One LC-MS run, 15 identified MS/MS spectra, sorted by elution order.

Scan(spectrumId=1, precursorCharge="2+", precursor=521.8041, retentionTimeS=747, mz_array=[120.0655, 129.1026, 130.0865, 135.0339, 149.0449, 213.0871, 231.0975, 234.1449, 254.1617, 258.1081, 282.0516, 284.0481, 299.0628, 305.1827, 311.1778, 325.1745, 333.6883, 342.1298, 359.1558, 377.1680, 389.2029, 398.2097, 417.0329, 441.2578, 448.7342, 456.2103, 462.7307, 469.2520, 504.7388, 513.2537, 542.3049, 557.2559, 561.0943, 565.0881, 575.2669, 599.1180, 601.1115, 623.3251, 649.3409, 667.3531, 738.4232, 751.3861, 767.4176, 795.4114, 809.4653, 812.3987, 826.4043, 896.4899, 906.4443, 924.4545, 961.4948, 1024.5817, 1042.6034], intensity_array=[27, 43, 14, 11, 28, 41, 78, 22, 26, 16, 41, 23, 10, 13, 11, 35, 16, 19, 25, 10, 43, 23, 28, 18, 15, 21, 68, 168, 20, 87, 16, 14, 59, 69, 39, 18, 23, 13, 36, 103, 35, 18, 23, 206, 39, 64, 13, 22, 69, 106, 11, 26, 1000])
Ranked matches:
1. RVQGTPVASK | 90%
Labelled peaks: y2 at 234.14, y3 at 305.18, b4 at 441.26, b5 at 542.30, b7 at 738.42, b8 at 809.47, b9 at 896.49, y1-H2O at 129.10, y1-NH3 at 130.09, b6-H2O^2 at 311.18, p at 1042.60
Probably mixed in: RPSQPTQET, charge 2, m/z 522.26; its peaks: y1 at 120.07, b2 at 254.16, y3 at 377.17, b4 at 469.25, y5 at 575.27, b6 at 667.35, b7 at 795.41, b8 at 924.45

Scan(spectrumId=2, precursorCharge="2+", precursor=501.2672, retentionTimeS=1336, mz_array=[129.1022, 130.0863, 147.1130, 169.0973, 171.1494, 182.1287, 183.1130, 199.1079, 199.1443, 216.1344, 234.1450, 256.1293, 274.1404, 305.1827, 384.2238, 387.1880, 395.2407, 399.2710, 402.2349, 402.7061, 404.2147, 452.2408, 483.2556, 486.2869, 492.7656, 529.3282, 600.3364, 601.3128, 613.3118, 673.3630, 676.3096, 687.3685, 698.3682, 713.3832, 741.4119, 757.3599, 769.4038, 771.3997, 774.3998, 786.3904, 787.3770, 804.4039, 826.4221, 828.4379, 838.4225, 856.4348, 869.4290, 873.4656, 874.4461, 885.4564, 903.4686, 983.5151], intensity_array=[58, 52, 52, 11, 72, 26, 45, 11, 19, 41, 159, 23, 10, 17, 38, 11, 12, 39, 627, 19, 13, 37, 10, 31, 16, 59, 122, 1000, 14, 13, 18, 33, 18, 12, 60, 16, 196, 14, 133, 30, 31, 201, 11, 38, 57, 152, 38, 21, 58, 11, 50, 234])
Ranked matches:
1. QVSSPVQEK | 90%
Labelled peaks: y1 at 147.11, y3 at 404.21, y5 at 600.34, y6 at 687.37, y7 at 774.40, y8 at 873.47, y1-H2O at 129.10, y1-NH3 at 130.09, y3-NH3 at 387.19, y8-NH3 at 856.43
Probably mixed in: VVMRDPASK, charge 2, m/z 501.77; its peaks: b2 at 199.14, y2 at 234.15, y3 at 305.18, y4 at 402.23, b4 at 486.29, b5 at 601.31, y6 at 673.36, b6 at 698.37, b7 at 769.40, y7 at 804.40, y8 at 903.47

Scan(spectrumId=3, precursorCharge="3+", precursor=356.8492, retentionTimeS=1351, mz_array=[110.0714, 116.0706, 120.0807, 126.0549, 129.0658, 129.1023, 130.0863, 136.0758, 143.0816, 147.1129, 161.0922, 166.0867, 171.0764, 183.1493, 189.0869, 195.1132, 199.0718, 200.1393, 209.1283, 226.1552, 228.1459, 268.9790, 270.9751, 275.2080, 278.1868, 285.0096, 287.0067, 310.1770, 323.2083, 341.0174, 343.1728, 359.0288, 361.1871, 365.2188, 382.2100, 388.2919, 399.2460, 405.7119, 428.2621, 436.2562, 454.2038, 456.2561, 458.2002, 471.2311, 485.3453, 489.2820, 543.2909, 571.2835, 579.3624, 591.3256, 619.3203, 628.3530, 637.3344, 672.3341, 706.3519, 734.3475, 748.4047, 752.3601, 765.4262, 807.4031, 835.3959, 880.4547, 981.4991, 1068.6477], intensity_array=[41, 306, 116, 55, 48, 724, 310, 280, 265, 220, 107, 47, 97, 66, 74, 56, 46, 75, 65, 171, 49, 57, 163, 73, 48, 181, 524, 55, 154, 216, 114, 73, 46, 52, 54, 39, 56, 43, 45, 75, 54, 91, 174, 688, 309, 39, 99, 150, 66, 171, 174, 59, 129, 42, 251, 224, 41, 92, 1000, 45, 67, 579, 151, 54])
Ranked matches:
1. STDGERLYK | 99%
Labelled peaks: y1 at 147.11, y2 at 310.18, y4 at 579.36, y6 at 765.43, y7 at 880.45, y8 at 981.50, b2 at 189.09, y1-H2O at 129.10, y1-NH3 at 130.09, y6-NH3 at 748.40, b2-H2O at 171.08, a2 at 161.09, int. GER at 343.17, int. GERL at 456.26, int. DGER at 458.20, Y immonium at 136.08

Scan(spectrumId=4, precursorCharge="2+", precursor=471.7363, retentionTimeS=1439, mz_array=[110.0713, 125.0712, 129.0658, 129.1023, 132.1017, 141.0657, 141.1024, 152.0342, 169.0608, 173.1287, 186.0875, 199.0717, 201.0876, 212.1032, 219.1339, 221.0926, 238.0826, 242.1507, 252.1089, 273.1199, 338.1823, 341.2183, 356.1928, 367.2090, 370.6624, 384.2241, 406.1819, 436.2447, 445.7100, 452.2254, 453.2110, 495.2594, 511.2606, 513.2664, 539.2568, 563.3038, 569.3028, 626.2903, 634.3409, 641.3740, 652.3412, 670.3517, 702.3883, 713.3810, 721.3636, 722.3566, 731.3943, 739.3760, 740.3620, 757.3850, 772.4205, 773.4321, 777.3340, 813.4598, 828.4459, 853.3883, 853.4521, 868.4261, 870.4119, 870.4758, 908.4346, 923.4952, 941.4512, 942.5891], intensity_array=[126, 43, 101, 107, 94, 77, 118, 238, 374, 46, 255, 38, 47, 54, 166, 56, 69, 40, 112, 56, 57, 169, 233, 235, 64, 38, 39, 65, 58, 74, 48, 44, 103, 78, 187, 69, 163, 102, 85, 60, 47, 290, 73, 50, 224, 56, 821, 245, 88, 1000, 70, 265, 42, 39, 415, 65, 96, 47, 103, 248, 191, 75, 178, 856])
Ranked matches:
1. GQSTVNHSL | 99%
Labelled peaks: y1 at 132.10, y2 at 219.13, y3 at 356.19, y5 at 569.30, y6 at 670.35, y7 at 757.39, b2 at 186.09, b3 at 273.12, y3-H2O at 338.18, y4-H2O at 452.23, y4-NH3 at 453.21, y6-H2O at 652.34, y7-H2O at 739.38, y7-NH3 at 740.36, b2-NH3 at 169.06, H immonium at 110.07

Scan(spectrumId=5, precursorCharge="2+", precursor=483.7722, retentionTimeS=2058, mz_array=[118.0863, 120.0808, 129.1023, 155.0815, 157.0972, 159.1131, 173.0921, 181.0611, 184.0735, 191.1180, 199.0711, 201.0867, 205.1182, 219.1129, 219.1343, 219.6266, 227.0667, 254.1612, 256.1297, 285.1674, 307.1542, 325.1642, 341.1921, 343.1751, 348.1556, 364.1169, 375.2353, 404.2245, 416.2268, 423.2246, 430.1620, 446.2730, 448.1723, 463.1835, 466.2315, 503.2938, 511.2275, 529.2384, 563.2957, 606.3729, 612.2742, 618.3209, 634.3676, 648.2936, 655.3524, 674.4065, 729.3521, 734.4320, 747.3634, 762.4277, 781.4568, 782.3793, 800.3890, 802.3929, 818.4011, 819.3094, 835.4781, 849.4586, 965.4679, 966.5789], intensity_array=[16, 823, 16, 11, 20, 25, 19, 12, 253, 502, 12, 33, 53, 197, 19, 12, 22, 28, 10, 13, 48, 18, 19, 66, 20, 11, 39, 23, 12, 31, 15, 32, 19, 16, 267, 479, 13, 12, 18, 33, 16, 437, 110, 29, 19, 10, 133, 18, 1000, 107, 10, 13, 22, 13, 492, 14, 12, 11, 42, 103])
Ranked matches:
1. RPSPPVQSV | 90%
Labelled peaks: y1 at 118.09, y2 at 205.12, b2 at 254.16, b3 at 341.19, b4^2 at 219.63, b6 at 634.37, b7 at 762.43, b8 at 849.46, b8-H2O^2 at 416.23, a6 at 606.37, a7 at 734.43
Probably mixed in: FAEDGARTV, charge 2, m/z 483.24; its peaks: b2 at 219.11, y2 at 219.13, b3 at 348.16, y3 at 375.24, y4 at 446.27, b4 at 463.18, y5 at 503.29, y6 at 618.32, y7 at 747.36, y8 at 818.40

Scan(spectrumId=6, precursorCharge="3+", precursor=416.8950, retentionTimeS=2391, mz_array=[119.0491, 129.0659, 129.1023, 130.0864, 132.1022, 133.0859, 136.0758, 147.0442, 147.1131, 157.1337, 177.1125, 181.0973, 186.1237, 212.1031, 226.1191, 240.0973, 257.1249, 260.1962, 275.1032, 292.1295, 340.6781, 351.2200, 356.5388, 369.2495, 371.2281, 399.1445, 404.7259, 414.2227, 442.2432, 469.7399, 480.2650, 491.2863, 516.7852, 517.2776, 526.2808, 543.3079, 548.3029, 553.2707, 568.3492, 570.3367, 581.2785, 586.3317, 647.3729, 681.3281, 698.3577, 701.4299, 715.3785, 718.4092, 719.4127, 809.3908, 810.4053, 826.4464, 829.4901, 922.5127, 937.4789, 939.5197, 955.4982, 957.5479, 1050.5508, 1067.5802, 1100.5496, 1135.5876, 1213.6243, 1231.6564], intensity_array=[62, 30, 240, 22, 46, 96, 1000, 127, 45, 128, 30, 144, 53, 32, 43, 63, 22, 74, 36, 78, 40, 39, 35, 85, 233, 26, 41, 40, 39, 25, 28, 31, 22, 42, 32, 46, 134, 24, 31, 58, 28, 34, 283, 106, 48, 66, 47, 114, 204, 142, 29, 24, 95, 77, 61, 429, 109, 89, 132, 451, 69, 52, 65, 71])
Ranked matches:
1. YQQQGRLDKL | 99%
Labelled peaks: y1 at 132.10, y2 at 260.20, y6 at 701.43, y6^2 at 351.22, y7 at 829.49, y8 at 957.55, y9^2 at 543.31, b2 at 292.13, b2-NH3 at 275.10, b9-NH3 at 1100.55, int. QQ at 257.12, int. GRLD at 442.24, Y immonium at 136.08

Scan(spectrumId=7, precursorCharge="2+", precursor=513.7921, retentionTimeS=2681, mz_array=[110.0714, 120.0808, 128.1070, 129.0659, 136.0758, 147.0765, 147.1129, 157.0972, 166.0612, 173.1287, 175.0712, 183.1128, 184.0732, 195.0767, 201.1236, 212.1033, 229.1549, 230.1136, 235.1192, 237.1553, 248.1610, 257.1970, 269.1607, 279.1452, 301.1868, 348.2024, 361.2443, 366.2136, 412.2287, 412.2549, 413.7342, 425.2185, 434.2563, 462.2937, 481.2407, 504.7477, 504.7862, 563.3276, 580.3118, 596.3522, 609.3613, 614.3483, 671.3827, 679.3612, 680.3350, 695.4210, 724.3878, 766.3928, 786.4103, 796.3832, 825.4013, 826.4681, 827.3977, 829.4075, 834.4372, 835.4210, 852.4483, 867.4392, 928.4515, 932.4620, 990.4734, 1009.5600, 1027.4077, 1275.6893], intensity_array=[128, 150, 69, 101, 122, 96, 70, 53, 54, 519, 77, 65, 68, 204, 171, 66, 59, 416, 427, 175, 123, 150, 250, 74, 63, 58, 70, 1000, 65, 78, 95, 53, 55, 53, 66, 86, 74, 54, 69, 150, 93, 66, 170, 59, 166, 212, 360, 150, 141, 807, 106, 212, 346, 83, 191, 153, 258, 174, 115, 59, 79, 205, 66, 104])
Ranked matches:
1. SLMVAIHQK | 99%
Labelled peaks: y1 at 147.11, y3 at 412.23, y5 at 596.35, y6 at 695.42, y7 at 826.47, y7^2 at 413.73, b2 at 201.12, b2-H2O at 183.11, a2 at 173.13, p-H2O^2 at 504.79, H immonium at 110.07

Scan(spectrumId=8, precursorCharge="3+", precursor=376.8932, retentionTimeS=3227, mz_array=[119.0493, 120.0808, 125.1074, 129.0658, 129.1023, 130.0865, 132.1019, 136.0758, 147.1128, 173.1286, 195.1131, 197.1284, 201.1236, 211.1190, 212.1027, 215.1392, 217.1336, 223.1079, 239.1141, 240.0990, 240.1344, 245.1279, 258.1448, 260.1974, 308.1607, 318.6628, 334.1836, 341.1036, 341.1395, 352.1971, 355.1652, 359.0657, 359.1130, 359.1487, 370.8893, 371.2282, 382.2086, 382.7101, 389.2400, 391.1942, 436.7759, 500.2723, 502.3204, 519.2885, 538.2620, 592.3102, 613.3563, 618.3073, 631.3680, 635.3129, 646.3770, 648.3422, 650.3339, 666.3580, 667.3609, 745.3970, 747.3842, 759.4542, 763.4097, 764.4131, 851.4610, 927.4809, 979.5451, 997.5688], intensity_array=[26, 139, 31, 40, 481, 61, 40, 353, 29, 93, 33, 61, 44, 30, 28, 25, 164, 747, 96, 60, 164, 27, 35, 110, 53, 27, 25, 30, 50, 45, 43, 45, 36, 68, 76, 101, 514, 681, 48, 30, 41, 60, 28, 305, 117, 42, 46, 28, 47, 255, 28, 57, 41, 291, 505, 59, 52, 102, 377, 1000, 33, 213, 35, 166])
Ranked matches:
1. QQIKELEKL | 90%
Labelled peaks: y1 at 132.10, y2 at 260.20, y3 at 389.24, y4 at 502.32, y5 at 631.37, y6 at 759.45, y7^2 at 436.78, b8 at 997.57, y3-H2O at 371.23, y5-H2O at 613.36, b2-H2O at 239.11, b2-NH3 at 240.10, b3-H2O at 352.20, b7-H2O at 851.46, p-H2O^3 at 370.89

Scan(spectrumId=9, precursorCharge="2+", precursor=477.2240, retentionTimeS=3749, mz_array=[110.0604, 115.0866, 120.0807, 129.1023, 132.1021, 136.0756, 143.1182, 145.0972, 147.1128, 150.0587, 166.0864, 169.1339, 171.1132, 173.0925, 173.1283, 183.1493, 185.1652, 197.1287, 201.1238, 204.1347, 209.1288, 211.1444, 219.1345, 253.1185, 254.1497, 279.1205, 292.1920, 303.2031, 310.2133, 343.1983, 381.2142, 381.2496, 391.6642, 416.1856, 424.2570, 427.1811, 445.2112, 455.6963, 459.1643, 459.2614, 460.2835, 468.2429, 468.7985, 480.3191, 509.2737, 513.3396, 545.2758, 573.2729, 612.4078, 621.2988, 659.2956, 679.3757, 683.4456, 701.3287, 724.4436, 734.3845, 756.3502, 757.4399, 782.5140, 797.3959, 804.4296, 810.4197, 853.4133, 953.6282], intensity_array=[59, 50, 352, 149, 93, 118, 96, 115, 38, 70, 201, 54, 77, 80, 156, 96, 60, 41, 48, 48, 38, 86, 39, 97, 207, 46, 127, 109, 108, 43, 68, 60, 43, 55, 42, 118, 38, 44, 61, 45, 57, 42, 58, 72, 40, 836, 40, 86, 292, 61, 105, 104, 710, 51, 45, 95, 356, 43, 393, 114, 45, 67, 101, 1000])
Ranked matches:
1. SPLM[Oxidation]GAQSF | 90%
Labelled peaks: y1 at 166.09, y2 at 253.12, b4 at 445.21, b6 at 573.27, b7 at 701.33, b4-CH4SO at 381.21, b6-CH4SO at 509.27, a6 at 545.28, F immonium at 120.08
Probably mixed in: ATVAVPLVGK, charge 2, m/z 477.80; its peaks: y1 at 147.11, b2 at 173.09, y2 at 204.13, y3 at 303.20, b4 at 343.20, y5 at 513.34, y6 at 612.41, y7 at 683.45, y8 at 782.51

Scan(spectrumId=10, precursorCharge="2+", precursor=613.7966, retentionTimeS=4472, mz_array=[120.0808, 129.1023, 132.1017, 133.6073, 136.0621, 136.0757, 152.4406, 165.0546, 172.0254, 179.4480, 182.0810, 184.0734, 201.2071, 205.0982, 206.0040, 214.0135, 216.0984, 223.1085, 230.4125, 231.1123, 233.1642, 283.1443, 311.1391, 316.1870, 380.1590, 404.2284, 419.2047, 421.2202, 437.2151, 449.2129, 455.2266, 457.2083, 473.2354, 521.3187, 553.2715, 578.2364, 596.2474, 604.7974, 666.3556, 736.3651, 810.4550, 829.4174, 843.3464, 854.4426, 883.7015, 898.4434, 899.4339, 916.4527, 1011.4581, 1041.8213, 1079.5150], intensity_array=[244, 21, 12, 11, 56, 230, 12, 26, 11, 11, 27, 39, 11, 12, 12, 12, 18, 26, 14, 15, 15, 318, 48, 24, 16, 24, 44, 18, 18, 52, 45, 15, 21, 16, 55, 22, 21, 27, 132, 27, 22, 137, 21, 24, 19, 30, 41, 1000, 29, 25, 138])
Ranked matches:
1. FYSYIRTNY | 99%
Labelled peaks: y1 at 182.08, y4 at 553.27, y5 at 666.36, y6 at 829.42, y7 at 916.45, y8 at 1079.52, b2 at 311.14, y7-H2O at 898.44, b3-H2O at 380.16, a2 at 283.14, int. TN at 216.10, F immonium at 120.08, Y immonium at 136.08

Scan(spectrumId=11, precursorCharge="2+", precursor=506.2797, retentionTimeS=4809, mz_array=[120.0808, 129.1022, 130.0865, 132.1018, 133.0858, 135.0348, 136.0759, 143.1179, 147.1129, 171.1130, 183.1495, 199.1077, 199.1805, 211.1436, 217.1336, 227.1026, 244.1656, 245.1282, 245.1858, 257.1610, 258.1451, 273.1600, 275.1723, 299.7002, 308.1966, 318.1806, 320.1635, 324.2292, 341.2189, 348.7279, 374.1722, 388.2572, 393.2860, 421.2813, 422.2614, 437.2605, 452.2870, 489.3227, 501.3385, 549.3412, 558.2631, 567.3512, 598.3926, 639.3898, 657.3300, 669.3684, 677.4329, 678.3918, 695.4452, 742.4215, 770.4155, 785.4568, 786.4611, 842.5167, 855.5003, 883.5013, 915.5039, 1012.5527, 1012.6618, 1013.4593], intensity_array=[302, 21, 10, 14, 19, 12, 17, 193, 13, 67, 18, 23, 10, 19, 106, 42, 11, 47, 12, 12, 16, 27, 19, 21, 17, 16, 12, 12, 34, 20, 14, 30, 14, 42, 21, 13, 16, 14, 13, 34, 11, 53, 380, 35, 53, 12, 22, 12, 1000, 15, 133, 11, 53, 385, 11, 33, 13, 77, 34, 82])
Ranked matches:
1. PEFPLSPPK | 90%
Labelled peaks: y1 at 147.11, y2 at 244.17, y3 at 341.22, y7 at 785.46, b2 at 227.10, b3 at 374.17, y1-H2O at 129.10, y1-NH3 at 130.09, a2 at 199.11, F immonium at 120.08

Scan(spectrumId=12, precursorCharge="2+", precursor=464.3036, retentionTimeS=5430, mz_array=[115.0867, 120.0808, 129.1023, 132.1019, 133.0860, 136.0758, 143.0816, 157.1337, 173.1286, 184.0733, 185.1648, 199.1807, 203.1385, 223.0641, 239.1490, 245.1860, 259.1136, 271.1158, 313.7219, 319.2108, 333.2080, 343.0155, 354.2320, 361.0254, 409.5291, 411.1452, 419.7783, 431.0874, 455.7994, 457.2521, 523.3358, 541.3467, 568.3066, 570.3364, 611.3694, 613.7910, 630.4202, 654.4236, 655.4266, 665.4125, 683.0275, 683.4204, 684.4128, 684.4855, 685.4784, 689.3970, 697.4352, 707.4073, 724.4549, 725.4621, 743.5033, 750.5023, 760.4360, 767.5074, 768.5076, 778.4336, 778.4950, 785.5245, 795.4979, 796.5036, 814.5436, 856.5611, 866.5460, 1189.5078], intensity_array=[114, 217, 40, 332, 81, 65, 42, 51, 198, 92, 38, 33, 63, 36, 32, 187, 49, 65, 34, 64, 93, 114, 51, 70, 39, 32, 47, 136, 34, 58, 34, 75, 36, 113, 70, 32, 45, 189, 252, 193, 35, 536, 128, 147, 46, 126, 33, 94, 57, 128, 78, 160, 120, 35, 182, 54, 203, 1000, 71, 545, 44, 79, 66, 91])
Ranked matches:
1. AATGRLLLL | 99%
Labelled peaks: y1 at 132.10, y2 at 245.19, y7 at 785.52, y8 at 856.56, b2 at 143.08, b5 at 457.25, b6 at 570.34, b7 at 683.42, b8 at 796.50, y7-H2O at 767.51, y8-H2O^2 at 419.78, b7-H2O at 665.41, b7-H2O^2 at 333.21, b8-H2O at 778.50, a2 at 115.09, a7 at 655.43, a8 at 768.51

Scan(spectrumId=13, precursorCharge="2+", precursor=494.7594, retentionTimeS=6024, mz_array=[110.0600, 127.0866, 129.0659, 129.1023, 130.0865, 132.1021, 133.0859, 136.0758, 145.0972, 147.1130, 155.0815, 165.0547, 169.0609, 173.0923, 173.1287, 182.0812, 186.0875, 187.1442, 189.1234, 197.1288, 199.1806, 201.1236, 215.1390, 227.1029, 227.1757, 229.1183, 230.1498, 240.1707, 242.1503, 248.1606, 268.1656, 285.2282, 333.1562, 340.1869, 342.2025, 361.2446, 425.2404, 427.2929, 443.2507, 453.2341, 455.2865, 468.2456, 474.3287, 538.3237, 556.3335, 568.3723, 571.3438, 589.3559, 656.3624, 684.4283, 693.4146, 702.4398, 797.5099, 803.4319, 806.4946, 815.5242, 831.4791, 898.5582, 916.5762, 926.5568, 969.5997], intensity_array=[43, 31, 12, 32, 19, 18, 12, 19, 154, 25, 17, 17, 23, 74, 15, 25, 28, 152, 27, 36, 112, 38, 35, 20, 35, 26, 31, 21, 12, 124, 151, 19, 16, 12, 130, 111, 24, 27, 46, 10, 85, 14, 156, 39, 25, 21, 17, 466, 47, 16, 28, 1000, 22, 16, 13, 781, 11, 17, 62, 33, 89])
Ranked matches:
1. GQFPELQGL | 90%
Labelled peaks: y1 at 132.10, y2 at 189.12, y6 at 656.36, y7 at 803.43, b2 at 186.09, b3 at 333.16, b2-NH3 at 169.06
Probably mixed in: ATIIDILTK, charge 2, m/z 494.31; its peaks: y1 at 147.11, b2 at 173.09, y2 at 248.16, y3 at 361.24, y4 at 474.33, y5 at 589.36, y6 at 702.44, y7 at 815.52, y8 at 916.58

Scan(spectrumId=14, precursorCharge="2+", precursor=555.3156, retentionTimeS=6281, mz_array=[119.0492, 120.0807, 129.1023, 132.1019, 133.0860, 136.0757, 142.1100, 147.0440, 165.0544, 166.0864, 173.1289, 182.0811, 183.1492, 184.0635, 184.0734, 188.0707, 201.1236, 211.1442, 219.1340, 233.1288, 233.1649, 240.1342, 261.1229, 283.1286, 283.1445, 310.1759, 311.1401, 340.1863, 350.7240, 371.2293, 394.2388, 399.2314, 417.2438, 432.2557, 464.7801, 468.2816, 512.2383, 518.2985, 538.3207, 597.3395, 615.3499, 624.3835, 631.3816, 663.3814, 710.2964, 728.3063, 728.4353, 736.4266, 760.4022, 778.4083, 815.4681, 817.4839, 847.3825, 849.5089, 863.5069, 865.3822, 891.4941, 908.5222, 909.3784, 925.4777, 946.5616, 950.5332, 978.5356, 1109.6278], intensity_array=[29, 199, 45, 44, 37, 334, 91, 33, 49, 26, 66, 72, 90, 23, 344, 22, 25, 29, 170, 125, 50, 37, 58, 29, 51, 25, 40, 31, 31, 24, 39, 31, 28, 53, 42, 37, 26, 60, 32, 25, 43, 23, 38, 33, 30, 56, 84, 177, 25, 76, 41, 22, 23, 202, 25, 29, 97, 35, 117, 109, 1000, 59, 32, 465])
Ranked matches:
1. YPIEKFISL | 99%
Labelled peaks: y1 at 132.10, y2 at 219.13, y6 at 736.43, y7 at 849.51, y8 at 946.56, b2 at 261.12, b6 at 778.41, b7 at 891.49, b8 at 978.54, y2-H2O at 201.12, y8-H2O^2 at 464.78, b6-H2O at 760.40, a2 at 233.13, a7 at 863.51, a8 at 950.53, p at 1109.63, int. PI-CO at 183.15, int. PI at 211.14, int. PIE at 340.19, int. IEK at 371.23, int. PIEK at 468.28, int. IEKF at 518.30, int. PIEKF at 615.35, int. PIEKFI at 728.44, F immonium at 120.08, Y immonium at 136.08

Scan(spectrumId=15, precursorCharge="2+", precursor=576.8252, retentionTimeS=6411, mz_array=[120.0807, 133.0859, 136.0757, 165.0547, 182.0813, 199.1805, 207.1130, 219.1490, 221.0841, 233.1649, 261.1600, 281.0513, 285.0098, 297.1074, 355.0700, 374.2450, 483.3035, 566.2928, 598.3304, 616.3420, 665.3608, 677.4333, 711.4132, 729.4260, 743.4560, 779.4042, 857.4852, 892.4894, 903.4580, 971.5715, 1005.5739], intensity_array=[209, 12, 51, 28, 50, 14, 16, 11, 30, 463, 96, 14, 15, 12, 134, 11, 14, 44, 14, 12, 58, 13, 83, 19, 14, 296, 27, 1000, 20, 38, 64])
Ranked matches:
1. FILNVRLDY | 99%
Labelled peaks: y1 at 182.08, y2 at 297.11, y4 at 566.29, y5 at 665.36, y6 at 779.40, y7 at 892.49, y8 at 1005.57, b2 at 261.16, b3 at 374.25, b6 at 743.46, b8 at 971.57, a2 at 233.16, int. LNVR at 483.30, F immonium at 120.08, Y immonium at 136.08

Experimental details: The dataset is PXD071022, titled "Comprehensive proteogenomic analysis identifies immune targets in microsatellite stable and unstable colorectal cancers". Sample: Homo sapiens. Conditions of this sample: material: primary tumor tissue (colon); clinical group: gastrointestinal stromal tumor; extract: HLA class I peptides (W6/32 immunoprecipitation). Was there a digestion step? No, the peptides were measured without protease treatment. These spectra were measured on Orbitrap Ascend.